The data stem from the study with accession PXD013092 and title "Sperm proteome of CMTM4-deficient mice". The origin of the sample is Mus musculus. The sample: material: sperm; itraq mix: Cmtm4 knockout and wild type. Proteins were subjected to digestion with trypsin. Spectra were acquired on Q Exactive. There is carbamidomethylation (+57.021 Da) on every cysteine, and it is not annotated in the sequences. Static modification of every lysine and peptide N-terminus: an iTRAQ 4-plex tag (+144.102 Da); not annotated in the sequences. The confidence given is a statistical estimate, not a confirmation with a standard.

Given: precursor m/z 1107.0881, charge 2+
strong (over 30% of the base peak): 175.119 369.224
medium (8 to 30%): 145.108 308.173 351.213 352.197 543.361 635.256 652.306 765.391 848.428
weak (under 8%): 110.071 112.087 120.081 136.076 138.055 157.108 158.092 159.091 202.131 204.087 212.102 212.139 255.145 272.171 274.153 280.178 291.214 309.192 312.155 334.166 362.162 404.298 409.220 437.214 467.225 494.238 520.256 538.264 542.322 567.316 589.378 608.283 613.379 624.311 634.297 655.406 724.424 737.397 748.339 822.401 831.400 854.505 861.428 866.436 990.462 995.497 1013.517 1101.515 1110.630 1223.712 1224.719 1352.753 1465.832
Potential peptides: {"GCTGDLLEIQQPVDLAALR": 0.99}
Modifications: only the fixed ones | Error: -1.2 ppm | Explained intensity: 33% | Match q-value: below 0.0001 | Source protein: 5-oxoprolinase (Oplah, Q8K010) | Species: Mus musculus | Precursor neutral mass: 2212.162 Da
Labelled peaks:
* 112.087 = Imm-R-NH3
* 145.108 = whole tag
* 157.108 = y1-H2O
* 158.092 = y1-NH3
* 175.119 = y1
* 202.131 = b1
* 312.155 = int PVD
* 334.166 = a2
* 362.162 = b2
* 543.361 = y5
* 567.316 = int PVDLAA
* 635.256 = b5
* 724.424 = y13-H2O++
* 748.339 = b6
* 854.505 = y8
* 861.428 = b7
* 990.462 = b8
* 1110.630 = y10
* 1223.712 = y11
* 1224.719 = y11 isotope
* 1352.753 = y12
* 1465.832 = y13